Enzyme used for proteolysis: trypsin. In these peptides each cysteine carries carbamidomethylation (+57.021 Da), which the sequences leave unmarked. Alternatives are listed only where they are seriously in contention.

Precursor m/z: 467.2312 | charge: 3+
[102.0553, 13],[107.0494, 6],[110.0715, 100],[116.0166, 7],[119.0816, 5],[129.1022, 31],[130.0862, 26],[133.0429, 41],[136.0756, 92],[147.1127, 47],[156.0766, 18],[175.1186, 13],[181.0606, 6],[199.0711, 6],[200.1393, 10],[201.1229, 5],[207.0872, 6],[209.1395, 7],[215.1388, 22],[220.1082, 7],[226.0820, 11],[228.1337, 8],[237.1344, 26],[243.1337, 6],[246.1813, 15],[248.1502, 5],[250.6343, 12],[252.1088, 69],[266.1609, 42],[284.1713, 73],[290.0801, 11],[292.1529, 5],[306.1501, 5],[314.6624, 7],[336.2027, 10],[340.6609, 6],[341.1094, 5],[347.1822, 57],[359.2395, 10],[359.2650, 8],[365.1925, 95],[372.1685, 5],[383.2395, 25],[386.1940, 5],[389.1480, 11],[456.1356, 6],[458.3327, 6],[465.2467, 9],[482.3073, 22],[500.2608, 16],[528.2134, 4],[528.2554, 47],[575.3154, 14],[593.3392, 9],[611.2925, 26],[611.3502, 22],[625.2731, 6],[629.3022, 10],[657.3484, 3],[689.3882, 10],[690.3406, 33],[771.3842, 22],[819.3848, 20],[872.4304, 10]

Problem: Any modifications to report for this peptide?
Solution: No, none to report.

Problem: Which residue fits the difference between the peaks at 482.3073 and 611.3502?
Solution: The gap amounts to 129.0429; the matching residue is glutamate (E) at residue mass 129.0426.

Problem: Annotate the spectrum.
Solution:
mz,ion
102.0553,immonium E
110.0715,immonium H
129.1022,y1-H2O
130.0862,y1-NH3
133.0429,immonium C(cam)
136.0756,immonium Y
147.1127,y1
200.1393,NL-CO internal
209.1395,VH-CO internal
228.1337,NL internal
237.1344,VH internal
252.1088,b2
266.1609,y2-H2O
284.1713,y2
290.0801,CE internal
306.1501,b5-H2O^2+
336.2027,VVH internal
347.1822,b3-H2O
365.1925,b3
383.2395,y3
386.1940,y6^2+
389.1480,CEV internal
465.2467,EVVH internal
482.3073,y4
500.2608,a4
528.2554,b4
593.3392,y5-H2O
611.2925,b5-H2O
611.3502,y5
629.3022,b5
771.3842,y6
872.4304,y7

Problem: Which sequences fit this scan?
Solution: HNLYTCEVVHK (firm, 99%)

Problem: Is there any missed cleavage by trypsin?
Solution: Zero missed sites.

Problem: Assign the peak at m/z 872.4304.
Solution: For m/z 872.4304, the assignment is y7: the last 7 residues (TCEVVHK), charge 1+.

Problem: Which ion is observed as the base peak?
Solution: It is immonium H at m/z 110.0715: the immonium ion of histidine.

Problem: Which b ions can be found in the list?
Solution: b2, b3, b4 and b5.